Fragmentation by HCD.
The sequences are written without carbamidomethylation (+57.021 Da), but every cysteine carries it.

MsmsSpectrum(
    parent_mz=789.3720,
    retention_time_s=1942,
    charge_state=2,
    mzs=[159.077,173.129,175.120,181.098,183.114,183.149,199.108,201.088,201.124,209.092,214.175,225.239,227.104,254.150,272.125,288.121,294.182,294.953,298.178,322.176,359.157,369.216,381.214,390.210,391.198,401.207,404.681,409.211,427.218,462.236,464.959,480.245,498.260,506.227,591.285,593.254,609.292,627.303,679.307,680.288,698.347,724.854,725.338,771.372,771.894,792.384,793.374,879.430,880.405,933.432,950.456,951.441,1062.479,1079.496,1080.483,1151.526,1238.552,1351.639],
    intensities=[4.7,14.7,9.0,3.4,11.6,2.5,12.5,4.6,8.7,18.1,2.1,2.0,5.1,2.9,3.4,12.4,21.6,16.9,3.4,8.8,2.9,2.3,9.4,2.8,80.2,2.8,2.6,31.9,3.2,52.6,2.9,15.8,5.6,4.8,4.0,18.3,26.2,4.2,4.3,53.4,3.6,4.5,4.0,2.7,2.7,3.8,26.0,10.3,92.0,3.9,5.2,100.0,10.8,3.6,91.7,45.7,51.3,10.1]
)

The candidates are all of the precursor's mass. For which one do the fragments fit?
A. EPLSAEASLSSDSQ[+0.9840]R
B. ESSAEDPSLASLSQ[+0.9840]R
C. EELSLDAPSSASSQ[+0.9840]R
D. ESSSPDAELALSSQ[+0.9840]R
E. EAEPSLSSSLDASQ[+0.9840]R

A. Matched b and y ions by option: 18 for A, 3 for B, 3 for C, 3 for D and 7 for E.

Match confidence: confident
What each peak is: 175.12 y1, 391.20 y3, 506.23 y4, 593.25 y5, 680.29 y6, 793.37 y7, 880.41 y8, 951.44 y9, 1080.48 y10, 1151.53 y11, 1238.55 y12, 1351.64 y13, 724.85 y14^2+, 227.10 b2, 427.22 b4, 498.26 b5, 627.30 b6, 698.35 b7, 933.43 y9-H2O, 1062.48 y10-H2O, 209.09 b2-H2O, 322.18 b3-H2O, 409.21 b4-H2O, 480.25 b5-H2O, 609.29 b6-H2O, 199.11 a2, 159.08 int. SA, 173.13 int. LS-CO, 183.11 int. LS-H2O, 201.09 int. AE, 201.12 int. LS, 272.13 int. AEA, 288.12 int. SAE, 298.18 int. PLS, 359.16 int. SAEA, 369.22 int. PLSA, 401.21 int. LSAE